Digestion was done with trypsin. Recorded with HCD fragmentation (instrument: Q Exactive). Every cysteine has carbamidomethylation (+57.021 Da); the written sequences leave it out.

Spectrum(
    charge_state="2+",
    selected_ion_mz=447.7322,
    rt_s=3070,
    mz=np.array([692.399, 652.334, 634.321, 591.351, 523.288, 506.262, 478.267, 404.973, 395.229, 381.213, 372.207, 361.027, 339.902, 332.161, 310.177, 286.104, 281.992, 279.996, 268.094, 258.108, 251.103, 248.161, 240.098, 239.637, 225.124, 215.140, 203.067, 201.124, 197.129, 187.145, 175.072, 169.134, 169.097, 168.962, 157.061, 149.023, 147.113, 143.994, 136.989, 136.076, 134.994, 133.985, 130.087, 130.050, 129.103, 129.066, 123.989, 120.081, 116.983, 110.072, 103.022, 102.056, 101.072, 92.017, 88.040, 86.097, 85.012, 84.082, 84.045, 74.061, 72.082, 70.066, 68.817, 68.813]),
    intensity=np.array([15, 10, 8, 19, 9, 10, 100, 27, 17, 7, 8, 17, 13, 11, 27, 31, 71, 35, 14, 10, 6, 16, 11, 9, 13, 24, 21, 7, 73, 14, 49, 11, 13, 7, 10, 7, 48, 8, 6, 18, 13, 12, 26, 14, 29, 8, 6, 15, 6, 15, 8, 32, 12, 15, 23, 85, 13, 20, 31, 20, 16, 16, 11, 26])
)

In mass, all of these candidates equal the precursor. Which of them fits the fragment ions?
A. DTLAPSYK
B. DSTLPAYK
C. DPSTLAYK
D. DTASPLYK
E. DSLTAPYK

Option B: DSTLPAYK. Matches (b and y ions) = 2 for A, 8 for B, 3 for C, 2 for D and 6 for E.

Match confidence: secure, 99%
Peak labels:
147.113  y(1)
310.177  y(2)
381.213  y(3)
478.267  y(4)
239.637  y(4)++
591.351  y(5)
692.399  y(6)
203.067  b(2)
129.103  y(1)-H2O
130.087  y(1)-NH3
286.104  b(3)-H2O
88.040  a(1)
175.072  a(2)
332.161  PAY internal
70.066  imm P
74.061  imm T
84.082  imm K-NH3
86.097  imm L/I
136.076  imm Y